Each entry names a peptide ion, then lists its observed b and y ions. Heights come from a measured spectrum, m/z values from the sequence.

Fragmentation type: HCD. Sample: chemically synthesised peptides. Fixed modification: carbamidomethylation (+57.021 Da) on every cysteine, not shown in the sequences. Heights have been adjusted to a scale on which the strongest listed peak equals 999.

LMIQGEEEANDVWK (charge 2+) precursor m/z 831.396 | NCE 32
147.113;111 <y1> | 245.132;999 <b2> | 333.192;331 <y2> | 358.216;99 <b3> | 432.261;112 <y3> | 486.274;19 <b4> | 547.287;96 <y4> | 652.791;34 <y11++> | 661.330;161 <y5> | 732.367;249 <y6> |
861.410;175 <y7> | 990.453;222 <y8> | 1119.495;110 <y9> | 1176.517;715 <y10> | 1304.575;185 <y11> | 1417.659;121 <y12>

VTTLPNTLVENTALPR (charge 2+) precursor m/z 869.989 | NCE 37
175.119;38 <y1> | 201.123;69 <b2> | 272.172;177 <y2> | 302.171;61 <b3> | 385.256;50 <y3> | 415.255;9 <b4> | 456.293;43 <y4> | 557.341;42 <y5> | 662.865;18 <y12++> | 671.383;159 <y6> |
800.426;228 <y7> | 899.495;286 <y8> | 1012.579;150 <y9> | 1113.626;135 <y10> | 1227.669;118 <y11> | 1324.722;999 <y12> | 1437.806;31 <y13> | 1538.854;26 <y14>

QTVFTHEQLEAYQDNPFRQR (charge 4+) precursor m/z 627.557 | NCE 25
230.114;97 <b2> | 329.182;18 <b3> | 408.535;62 <y9+++> | 409.225;229 <y6++> | 422.203;33 <b7++> | 432.214;14 <y10+++> | 466.738;90 <y7++> | 475.229;16 <y11+++> | 512.923;53 <y12+++> | 530.768;239 <y8++> |
607.296;18 <b10++> | 612.299;635 <y9++> | 644.310;228 <y15+++> | 647.818;890 <y10++> | 677.993;796 <y16+++> | 712.339;826 <y11++> | 714.357;14 <b6> | 727.015;999 <y17+++> | 760.038;520 <y18+++> | 768.881;287 <y12++> |
788.376;15 <b13++> | 793.721;163 <y19+++> | 832.911;175 <y13++> | 843.400;28 <b7> | 897.432;190 <y14++> | 965.961;37 <y15++> | 1016.485;31 <y16++>

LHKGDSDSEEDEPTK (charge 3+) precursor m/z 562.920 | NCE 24
147.113;152 <y1> | 251.150;340 <b2> | 345.213;416 <y3> | 377.180;757 <b7++> | 420.696;299 <b8++> | 467.704;196 <y8++> | 474.256;213 <y4> | 485.217;396 <b9++> | 525.217;516 <y9++> | 549.739;388 <b10++> |
589.283;426 <y5> | 607.252;497 <b11++> | 671.773;390 <b12++> | 718.325;999 <y6> | 718.805;473 <y13++> | 720.300;195 <b13++> | 753.353;300 <b7> | 787.334;644 <y14++> | 840.385;192 <b8> | 847.368;483 <y7> |
934.400;262 <y8>

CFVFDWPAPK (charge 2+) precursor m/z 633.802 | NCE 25
147.113;21 <y1> | 244.166;291 <y2> | 308.106;962 <b2> | 315.203;46 <y3> | 407.175;621 <b3> | 412.255;307 <y4> | 430.719;15 <y7++> | 480.253;9 <y8++> | 553.787;4 <y9++> | 554.243;43 <b4> |
598.335;397 <y5> | 669.270;92 <b5> | 713.362;290 <y6> | 855.349;48 <b6> | 860.430;999 <y7> | 952.402;9 <b7> | 959.499;962 <y8> | 1023.439;38 <b8> | 1106.567;64 <y9>

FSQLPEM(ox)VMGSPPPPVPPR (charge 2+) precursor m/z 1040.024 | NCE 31
175.119;80 <y1> | 363.166;383 <b3> | 369.224;551 <y3> | 476.250;191 <b4> | 565.346;38 <y5> | 662.398;131 <y6> | 759.451;193 <y7> | 802.402;182 <y15++> | 856.504;999 <y8> | 858.944;39 <y16++> |
943.536;112 <y9> | 948.450;30 <b8> | 1000.557;361 <y10> | 1131.598;151 <y11> | 1230.666;62 <y12> | 1377.702;34 <y13> | 1603.797;92 <y15>